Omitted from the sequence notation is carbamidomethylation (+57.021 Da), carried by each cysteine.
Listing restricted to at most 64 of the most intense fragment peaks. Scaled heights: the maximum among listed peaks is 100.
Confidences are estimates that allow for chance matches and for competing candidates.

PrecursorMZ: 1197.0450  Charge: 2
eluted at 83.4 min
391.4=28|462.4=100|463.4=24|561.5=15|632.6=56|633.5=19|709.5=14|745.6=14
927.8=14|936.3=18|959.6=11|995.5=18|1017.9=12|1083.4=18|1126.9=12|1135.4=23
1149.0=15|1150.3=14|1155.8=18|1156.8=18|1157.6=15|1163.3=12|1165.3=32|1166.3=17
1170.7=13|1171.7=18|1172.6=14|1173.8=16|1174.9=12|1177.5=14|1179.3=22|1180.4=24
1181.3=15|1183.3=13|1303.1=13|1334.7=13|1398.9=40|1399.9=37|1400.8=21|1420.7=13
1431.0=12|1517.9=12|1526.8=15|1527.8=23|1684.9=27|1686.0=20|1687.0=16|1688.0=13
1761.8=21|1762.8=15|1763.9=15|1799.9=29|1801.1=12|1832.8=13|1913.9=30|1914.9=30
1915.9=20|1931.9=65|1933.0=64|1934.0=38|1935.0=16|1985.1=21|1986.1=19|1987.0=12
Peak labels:
mz,ion
391.4,y3 +PFK
462.4,y4 +A
561.5,y5 +V
632.6,y6 +A
745.6,y7 +I
1170.7,y10 +M(+15.99)M(+15.99)M
1398.9,y12 +DL
1526.8,y13 +Q
1684.9,y15 +GT
1799.9,y16 +D
936.3,y17++ +A
709.5,b6
995.5,b9 +GTQ
1761.8,b15
1832.8,b16 +A
1931.9,b17 +V
1913.9,b17-H2O
463.4,y4 13C
633.5,y6 13C
1399.9,y12 13C
1686.0,y15 13C
1762.8,b15 13C
1801.1,y16 13C
1933.0,b17 13C
Possible sequences:
- IDMYADGTQDLM(+15.99)M(+15.99)MIAVAPFK - 85%
- IDMYADGTQDLM(+15.99)MM(+15.99)IAVAPFK - 10%
PTMs: oxidation on M12 and oxidation on M13
Monoisotopic mass: 2392.0823 Da
Error: -2.9 ppm
Bond coverage: 11 of 20
Source protein: Glutathione S-transferase A4 (Gsta4, P24472)
Location: 92-112
Taxon: Mus musculus
Measured neutral mass: 2392.075 Da
Residues whose order the peaks leave open: I1-Y4, G7-T8, D10-L11, M12-M14, P19-K21

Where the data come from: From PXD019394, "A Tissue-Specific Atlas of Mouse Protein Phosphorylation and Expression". The sample analysed here came from Mus musculus. Recorded for this sample: run type: fraction series; material: brain; extract: whole proteome, in-gel tryptic digest; fraction: 11. Proteins were digested with trypsin. Measured on LTQ Orbitrap (CID). The fragment scans are low resolution (about ±0.5 m/z).